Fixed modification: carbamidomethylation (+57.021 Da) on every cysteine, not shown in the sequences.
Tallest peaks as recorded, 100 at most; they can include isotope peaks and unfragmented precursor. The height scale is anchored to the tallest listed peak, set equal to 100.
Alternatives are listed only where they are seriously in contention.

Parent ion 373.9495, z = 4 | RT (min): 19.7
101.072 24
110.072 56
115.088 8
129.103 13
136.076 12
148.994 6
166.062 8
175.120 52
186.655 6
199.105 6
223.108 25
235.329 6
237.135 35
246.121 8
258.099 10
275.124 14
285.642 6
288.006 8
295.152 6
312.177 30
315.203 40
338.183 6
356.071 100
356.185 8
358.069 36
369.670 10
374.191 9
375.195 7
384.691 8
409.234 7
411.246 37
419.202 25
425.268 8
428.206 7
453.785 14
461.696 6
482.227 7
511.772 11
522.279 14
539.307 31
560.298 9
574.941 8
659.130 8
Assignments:
- imm. H, 110.072
- y1, 175.120
- y3, 411.246
- b2, 237.135
- y4, 539.307
- y2, 312.177
- b8-H2O++, 419.202
- imm. Q, 101.072
- y4-NH3, 522.279
- internal HH, 275.124
- y9++, 511.772
- y10++, 560.298
- b3-H2O, 356.185
- b7++, 384.691
- internal PPEAS, 482.227
- b8++, 428.206
- y2-NH3, 295.152
Proposed sequence: VHHPPEASVQVHR
Match confidence: 0.99
Also possible: -
PTMs: none
Monoisotopic mass: 1491.7695 Da
Precursor error: -0.4 ppm
Matched intensity: 49%
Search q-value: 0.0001
Protein: Latent-transforming growth factor beta-binding protein 3 (LTBP3, Q9NS15)
Location: 232-244
Taxon: Homo sapiens
Order taken from the database: V1-H2, P5-A7

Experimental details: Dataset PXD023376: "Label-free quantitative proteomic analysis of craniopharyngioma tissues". The sample under study is from Homo sapiens. Recorded for this sample: material: tumor tissue; clinical group: papillary craniopharyngioma. The peptides come from proteins digested with trypsin. These are HCD spectra acquired on Q Exactive Plus.